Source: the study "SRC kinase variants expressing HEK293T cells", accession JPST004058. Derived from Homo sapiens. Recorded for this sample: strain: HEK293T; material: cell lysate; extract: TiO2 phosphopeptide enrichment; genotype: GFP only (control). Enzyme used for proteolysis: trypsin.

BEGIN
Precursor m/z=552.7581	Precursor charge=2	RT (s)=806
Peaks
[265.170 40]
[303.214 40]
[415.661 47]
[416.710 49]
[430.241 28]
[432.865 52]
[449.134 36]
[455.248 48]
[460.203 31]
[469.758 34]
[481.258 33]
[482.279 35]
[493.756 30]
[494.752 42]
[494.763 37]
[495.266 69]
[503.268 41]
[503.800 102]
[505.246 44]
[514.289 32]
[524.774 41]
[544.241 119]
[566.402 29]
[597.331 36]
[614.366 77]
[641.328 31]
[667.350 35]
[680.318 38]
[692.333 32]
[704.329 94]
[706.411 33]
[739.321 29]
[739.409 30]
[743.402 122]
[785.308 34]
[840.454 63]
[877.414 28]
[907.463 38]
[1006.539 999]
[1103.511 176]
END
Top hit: S(+79.97)PPEPVDKR
Est. probability: 0.99
Chemical formula: C44H74N13O18P; Cleavages seen: 4 of 8; From protein: Trinucleotide repeat-containing gene 18 protein (TNRC18, O15417); Observed mass: 1103.502 Da; Order not shown by the fragments: S1-P2, P5-D7, K8-R9
Fragment ions:
- y2+, 303.214
- b8-H3PO4++, 416.710
- parent-NH3++, 544.241
- y5-NH3+, 597.331
- y5+, 614.366
- b7-H3PO4+, 704.329
- y6+, 743.402
- y7+, 840.454